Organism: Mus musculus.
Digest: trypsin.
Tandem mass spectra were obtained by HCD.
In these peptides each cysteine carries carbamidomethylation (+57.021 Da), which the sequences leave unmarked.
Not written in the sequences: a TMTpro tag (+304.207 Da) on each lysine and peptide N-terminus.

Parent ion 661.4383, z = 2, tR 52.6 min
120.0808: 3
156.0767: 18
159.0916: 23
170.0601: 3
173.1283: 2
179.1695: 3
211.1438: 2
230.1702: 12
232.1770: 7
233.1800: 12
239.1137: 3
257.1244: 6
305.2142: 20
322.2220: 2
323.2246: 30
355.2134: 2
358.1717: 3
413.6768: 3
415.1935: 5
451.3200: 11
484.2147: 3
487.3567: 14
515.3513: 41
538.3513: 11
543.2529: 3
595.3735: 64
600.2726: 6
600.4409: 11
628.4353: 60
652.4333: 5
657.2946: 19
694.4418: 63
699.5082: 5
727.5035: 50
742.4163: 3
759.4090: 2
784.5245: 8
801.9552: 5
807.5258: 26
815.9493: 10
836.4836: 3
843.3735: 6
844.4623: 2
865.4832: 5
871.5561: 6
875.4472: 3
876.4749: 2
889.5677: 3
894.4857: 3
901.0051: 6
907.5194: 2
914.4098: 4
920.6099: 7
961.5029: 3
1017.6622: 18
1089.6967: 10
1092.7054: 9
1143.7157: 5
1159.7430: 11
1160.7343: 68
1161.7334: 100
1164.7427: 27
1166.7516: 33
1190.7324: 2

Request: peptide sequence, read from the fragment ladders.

Precursor m/z = 661.4383, charge = 2+, neutral mass = 1320.862 Da.

y ladder, starting at 19.018 for water plus a proton, read from the C-terminus:
y1 451.3200: +432.3022 = K(+304.21)
y2 538.3513: +87.0313 = S
y3 595.3735: +57.0222 = G
y4 694.4418: +99.0683 = V
y5 807.5258: +113.0840 = L/I
y6 920.6099: +113.0841 = L/I
Beyond the last y ion, up to the whole peptide (MH+): 401.26 = P with the terminal +304.21

Beginning at a proton (1.007), read the b ions from the N-terminus:
b2 515.3513: +514.3440 = a gap (could be L/I + P, after taking off the terminal +304.21, in either order)
b3 628.4353: +113.0840 = L/I
b4 727.5035: +99.0682 = V
b5 784.5245: +57.0210 = G
b6 871.5561: +87.0316 = S
The gap from the last b ion to the whole peptide (MH+, less water) is 432.30, which corresponds to K(+304.21)

The peptide assignment is PLIVGSK, for which the calculated mass is 1320.863 Da. The masses do not tell L from I, so that choice is not read from the ladders.

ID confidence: 99%
Fragment matches: 305.2142 intact tag | 451.3200 y1 | 487.3567 a2 | 515.3513 b2 | 538.3513 y2 | 595.3735 y3 | 600.4409 a3 | 628.4353 b3 | 652.4333 p-18^2+ | 694.4418 y4 | 699.5082 a4 | 727.5035 b4 | 784.5245 b5 | 807.5258 y5 | 871.5561 b6 | 920.6099 y6